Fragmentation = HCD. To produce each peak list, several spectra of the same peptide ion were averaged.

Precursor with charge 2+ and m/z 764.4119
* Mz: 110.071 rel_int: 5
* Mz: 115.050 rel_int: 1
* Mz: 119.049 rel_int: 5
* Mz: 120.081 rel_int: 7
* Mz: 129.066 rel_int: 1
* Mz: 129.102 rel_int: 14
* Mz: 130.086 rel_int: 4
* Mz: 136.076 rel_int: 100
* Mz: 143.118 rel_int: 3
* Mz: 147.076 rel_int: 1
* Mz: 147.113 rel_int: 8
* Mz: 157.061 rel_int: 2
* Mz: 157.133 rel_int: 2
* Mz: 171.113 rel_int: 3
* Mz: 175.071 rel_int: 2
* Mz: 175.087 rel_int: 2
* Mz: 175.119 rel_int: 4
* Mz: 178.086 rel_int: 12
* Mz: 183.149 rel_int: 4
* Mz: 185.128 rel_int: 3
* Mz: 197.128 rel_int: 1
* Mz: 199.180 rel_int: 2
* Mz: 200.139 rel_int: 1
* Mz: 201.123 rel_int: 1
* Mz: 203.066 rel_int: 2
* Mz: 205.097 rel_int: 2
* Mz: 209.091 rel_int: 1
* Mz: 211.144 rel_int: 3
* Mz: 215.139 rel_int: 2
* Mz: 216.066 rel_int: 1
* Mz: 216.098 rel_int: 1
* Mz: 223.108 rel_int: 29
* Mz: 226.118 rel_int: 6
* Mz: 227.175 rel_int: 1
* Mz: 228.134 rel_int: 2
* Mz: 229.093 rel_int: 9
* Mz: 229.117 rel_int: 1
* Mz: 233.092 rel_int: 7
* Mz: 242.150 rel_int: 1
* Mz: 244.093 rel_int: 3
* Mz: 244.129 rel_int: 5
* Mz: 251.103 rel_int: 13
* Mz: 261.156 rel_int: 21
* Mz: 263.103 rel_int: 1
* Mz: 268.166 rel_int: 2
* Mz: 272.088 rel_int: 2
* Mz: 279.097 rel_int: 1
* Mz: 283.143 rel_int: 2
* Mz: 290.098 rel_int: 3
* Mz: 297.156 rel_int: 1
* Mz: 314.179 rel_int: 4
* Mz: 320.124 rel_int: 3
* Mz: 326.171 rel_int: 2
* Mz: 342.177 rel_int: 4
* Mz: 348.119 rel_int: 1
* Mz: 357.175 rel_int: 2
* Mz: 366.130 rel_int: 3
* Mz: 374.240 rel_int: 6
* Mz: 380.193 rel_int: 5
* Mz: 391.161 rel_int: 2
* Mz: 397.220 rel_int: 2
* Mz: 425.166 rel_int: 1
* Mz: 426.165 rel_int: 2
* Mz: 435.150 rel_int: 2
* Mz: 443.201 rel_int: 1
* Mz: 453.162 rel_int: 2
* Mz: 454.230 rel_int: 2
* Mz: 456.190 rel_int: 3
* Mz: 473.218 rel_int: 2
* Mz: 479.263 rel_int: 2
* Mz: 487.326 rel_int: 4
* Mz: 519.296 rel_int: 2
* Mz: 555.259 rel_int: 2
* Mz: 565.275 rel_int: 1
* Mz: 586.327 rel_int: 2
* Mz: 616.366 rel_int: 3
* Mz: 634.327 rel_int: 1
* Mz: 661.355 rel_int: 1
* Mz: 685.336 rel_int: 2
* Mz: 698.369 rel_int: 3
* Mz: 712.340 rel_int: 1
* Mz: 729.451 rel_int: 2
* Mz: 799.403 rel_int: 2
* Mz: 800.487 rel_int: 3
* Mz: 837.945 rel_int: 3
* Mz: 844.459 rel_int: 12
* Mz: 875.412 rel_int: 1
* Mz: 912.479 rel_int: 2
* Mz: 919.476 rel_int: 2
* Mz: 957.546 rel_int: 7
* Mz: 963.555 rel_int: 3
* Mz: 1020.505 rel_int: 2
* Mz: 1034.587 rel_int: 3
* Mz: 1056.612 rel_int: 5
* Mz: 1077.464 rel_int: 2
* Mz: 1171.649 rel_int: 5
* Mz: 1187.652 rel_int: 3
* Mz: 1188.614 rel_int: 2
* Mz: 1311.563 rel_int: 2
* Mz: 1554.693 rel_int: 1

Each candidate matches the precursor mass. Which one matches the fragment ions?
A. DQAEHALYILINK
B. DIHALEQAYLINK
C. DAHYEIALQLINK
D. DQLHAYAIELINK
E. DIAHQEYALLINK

It's D: DQLHAYAIELINK.

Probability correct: 0.99
What each peak is:
mz,ion
110.071,imm. H
129.102,y1-H2O
130.086,y1-NH3
136.076,imm. Y
147.113,y1
157.133,internal-AI-CO
185.128,internal-AI
199.180,internal-LI-CO
200.139,internal-IN-CO
216.098,a2
227.175,internal-LI
228.134,internal-IN
242.150,internal-QL
244.093,b2
244.129,y2-NH3
261.156,y2
357.175,b3
374.240,y3
443.201,internal-HAYA
487.326,y4
565.275,b5
586.327,y10++
616.366,y5
729.451,y6
800.487,y7
963.555,y8
1034.587,y9
1171.649,y10